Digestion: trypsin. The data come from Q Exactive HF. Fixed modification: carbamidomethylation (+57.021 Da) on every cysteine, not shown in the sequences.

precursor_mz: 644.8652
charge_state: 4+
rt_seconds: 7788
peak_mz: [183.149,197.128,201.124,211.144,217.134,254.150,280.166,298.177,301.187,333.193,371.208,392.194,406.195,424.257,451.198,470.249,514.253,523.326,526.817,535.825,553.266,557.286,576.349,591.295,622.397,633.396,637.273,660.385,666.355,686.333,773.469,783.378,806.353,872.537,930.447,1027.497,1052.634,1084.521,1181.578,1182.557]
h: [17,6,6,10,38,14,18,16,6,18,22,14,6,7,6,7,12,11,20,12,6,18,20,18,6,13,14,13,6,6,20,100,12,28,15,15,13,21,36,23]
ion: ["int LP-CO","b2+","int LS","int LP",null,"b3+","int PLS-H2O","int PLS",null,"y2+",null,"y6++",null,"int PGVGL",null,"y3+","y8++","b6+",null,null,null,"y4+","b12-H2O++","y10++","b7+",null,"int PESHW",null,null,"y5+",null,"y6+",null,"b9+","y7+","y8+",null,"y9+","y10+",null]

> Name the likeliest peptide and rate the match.
1. VPGVGLVHLPLSLLPGPFPESHWK (near certain)

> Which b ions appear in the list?
b2, b3, b6, b7 and b9.

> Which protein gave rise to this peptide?
Glutathione synthetase (GLYMA_19G237700, I1NC18), residues 116 to 139; the same sequence is also encoded elsewhere (other genes: 1).

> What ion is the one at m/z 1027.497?
m/z 1027.497 is due to y8+, that is, the last 8 residues (PFPESHWK), charge 1+.